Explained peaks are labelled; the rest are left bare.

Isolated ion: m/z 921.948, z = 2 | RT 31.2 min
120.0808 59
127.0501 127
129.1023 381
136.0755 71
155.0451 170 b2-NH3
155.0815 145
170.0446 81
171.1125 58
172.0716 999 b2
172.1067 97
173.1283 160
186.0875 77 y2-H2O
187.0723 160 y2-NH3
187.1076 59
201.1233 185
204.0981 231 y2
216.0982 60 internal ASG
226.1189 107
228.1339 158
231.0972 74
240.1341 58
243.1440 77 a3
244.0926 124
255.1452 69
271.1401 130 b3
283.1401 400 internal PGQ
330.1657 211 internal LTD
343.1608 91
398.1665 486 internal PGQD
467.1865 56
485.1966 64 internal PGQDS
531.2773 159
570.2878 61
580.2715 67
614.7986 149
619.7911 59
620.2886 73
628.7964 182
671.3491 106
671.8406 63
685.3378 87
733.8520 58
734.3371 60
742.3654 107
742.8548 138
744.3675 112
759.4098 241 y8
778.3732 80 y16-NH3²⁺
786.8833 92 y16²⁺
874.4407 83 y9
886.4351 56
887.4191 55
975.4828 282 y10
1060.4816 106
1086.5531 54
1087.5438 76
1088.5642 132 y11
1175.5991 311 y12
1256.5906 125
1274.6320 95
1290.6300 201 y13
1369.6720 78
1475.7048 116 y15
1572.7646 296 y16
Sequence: GNVPGQDSLTDRASGALNA
Match confidence: 99%
Modifications: none
Elemental formula: C74H123N25O30
Calculated mass: 1841.8868 Da
Bonds covered: 10 of 18
Termini: one end was not made by the enzyme
Stretches of unproven order: G1-N2, G5-Q6, R12-L17, N18-A19

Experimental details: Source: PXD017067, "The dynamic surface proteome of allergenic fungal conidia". Sample details: organism: Alternaria alternata; material: resting conidia. The protease here was trypsin. Instrument: Q Exactive.